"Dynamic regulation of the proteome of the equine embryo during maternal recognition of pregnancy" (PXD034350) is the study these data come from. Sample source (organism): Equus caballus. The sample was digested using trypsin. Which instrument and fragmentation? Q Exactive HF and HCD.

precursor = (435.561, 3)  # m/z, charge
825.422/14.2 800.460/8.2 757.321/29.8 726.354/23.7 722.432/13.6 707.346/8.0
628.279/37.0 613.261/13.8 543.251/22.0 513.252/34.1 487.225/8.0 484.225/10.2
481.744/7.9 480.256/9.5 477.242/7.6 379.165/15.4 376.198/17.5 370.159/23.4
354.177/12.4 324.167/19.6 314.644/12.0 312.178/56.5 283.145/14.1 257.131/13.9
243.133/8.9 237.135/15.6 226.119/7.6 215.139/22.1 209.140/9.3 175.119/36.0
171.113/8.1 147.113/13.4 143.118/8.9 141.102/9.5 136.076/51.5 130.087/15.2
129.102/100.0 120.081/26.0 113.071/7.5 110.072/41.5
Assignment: (+57.02)-VSVHVIEGDHR [moderate]
Precursor neutral mass: 1303.661 Da
Peak annotations: {"a1": 129.102, "y2": 312.178, "immonium H": 110.072, "y1": 175.119, "y6": 726.354, "internal SVH": 324.167, "y7": 825.422, "y4": 484.225, "b4": 480.256, "y8 2+": 481.744, "b2-H2O": 226.119}